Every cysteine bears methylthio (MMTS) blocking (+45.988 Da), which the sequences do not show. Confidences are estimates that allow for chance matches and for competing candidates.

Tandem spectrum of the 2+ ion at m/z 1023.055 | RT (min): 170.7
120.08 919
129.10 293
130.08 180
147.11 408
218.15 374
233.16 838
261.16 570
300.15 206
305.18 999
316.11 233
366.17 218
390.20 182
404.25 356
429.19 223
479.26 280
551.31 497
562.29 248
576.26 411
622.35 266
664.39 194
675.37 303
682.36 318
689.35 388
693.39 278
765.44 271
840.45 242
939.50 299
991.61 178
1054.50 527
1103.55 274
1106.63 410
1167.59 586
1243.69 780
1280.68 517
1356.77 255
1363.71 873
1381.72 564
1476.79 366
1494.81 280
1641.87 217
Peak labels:
147.11 → y1
218.15 → y2
305.18 → y3
404.25 → y4
551.31 → y5
664.39 → y6
765.44 → y7
991.61 → y9
1106.63 → y10
1243.69 → y11
622.35 → y11(2+)
1356.77 → y12
261.16 → b2
390.20 → b3
576.26 → b5
689.35 → b6
1054.50 → b9
1167.59 → b10
1280.68 → b11
1381.72 → b12
1494.81 → b13
1641.87 → b14
129.10 → y1-18
130.08 → y1-17
1363.71 → b12-18
682.36 → b12-18(2+)
1476.79 → b13-18
233.16 → a2
300.15 → internal LEG
316.11 → internal EGE
366.17 → internal IHD
429.19 → internal LEGE
479.26 → internal LIHD
120.08 → F immonium
Call: FLEGELIHDLLTIFVSAK, probability 99%
Modified residues: none; Share of listed intensity explained: 90%; Protein: Eukaryotic translation initiation factor 3 subunit M (Eif3m, Q99JX4); Protein positions: 231-248; Taxon: Mus musculus; Precursor neutral mass: 2044.095 Da

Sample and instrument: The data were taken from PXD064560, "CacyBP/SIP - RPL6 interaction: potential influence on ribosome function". Organism: Mus musculus. Recorded for this sample: strain: NB2a neuroblastoma cell line; material: cell lysate. Enzymatic digestion was performed using trypsin.